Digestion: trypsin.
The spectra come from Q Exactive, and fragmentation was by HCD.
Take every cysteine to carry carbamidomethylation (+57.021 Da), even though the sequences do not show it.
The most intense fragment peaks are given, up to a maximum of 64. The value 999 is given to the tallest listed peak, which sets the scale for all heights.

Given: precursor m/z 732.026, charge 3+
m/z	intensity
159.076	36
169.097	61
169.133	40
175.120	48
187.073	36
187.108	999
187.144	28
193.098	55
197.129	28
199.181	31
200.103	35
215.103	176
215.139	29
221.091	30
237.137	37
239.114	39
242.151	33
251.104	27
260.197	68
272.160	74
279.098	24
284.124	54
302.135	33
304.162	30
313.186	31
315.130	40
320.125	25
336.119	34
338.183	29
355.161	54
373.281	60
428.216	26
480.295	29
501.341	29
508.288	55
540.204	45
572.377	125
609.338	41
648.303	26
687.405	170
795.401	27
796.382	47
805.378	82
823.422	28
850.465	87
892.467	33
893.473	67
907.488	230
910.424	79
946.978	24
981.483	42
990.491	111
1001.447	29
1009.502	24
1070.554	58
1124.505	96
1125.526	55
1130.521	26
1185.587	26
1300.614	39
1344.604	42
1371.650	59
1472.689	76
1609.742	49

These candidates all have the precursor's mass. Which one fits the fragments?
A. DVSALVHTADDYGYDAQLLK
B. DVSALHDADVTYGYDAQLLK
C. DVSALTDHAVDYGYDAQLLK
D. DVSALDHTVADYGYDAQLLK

Choice A (DVSALVHTADDYGYDAQLLK).

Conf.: 0.99
Annotation: y2+ at 260.197, y3+ at 373.281, y3++ at 187.144, y4+ at 501.341, y5+ at 572.377, y6+ at 687.405, y7+ at 850.465, y8+ at 907.488, y9+ at 1070.554, y10+ at 1185.587, y11+ at 1300.614, y12+ at 1371.650, y13+ at 1472.689, y14+ at 1609.742, y14++ at 805.378, y17++ at 946.978, y18++ at 990.491, b2+ at 215.103, b3+ at 302.135, b8+ at 823.422, b10+ at 1009.502, b13+ at 1344.604, y14-H2O++ at 796.382, y18-H2O++ at 981.483, b3-H2O+ at 284.124, b4-H2O+ at 355.161, a2+ at 187.108, int SA at 159.076, int AD at 187.073, int YG-CO at 193.098, int AQ at 200.103, int YG at 221.091, int VH at 237.137, int HT at 239.114, int QL at 242.151, int DY-CO at 251.104, int SAL at 272.160, int DY at 279.098, int AQL at 313.186, int DAQ at 315.130, int DYG at 336.119, int VHT at 338.183, int DAQL at 428.216